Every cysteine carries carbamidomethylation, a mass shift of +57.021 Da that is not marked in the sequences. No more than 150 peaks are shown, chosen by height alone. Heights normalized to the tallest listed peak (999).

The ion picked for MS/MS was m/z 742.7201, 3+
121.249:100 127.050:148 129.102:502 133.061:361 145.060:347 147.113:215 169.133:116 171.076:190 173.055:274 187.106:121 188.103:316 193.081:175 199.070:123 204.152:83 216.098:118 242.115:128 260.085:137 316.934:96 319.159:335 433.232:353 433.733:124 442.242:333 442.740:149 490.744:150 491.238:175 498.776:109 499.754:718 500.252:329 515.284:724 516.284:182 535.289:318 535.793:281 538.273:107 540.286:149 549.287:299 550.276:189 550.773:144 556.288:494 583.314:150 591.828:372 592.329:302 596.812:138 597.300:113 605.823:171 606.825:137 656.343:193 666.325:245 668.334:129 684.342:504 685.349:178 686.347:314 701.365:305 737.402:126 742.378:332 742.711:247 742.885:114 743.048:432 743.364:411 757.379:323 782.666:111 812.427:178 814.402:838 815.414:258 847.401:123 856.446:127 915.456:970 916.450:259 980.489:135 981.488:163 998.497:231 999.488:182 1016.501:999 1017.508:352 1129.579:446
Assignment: EQRAAQKADVLTTGAGNPVGDK (very high)
Elemental formula: C92H156N30O34
Calculated mass: 2225.1400 Da
Precursor error: -0.7 ppm
Share of listed intensity explained: 64%
Bond coverage: 14 of 21
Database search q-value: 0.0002
Source protein: Catalase (CAT, P04040)
Position in protein: 17-38
Neutral mass: 2225.138 Da
Residues the ladder does not order: E1-A5, G16-N17, P18-V19, G20-D21
Peak assignments:
* 129.10 = y1-H2O
* 145.06 = int GD-CO
* 147.11 = y1
* 173.06 = int GD
* 319.16 = y3
* 433.23 = b8-H2O(2+)
* 433.73 = b8-H2O(2+) M+1
* 442.24 = b8(2+)
* 442.74 = b8(2+) M+1
* 490.74 = b9-H2O(2+)
* 491.24 = b9-NH3(2+)
* 499.75 = b9(2+)
* 500.25 = b9(2+) M+1
* 515.28 = y5
* 516.28 = y5 M+1
* 538.27 = b5-H2O
* 540.29 = b10-H2O(2+)
* 549.29 = b10(2+)
* 556.29 = b5
* 605.82 = b11(2+)
* 656.34 = b12(2+)
* 666.33 = b6-H2O
* 668.33 = y7-H2O
* 684.34 = b6
* 685.35 = b6 M+1
* 686.35 = y7
* 757.38 = y8
* 812.43 = b7
* 814.40 = y9
* 856.45 = b17(2+)
* 915.46 = y10
* 980.49 = b9-H2O
* 981.49 = b9-NH3
* 998.50 = b9
* 999.49 = y11-NH3
* 1016.50 = y11
* 1017.51 = y11 M+1
* 1129.58 = y12

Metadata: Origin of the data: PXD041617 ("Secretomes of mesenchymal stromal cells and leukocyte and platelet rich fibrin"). Source organism: Homo sapiens. Peptides were generated by digestion with trypsin. Instrument: LTQ Orbitrap Elite (fragmentation by HCD).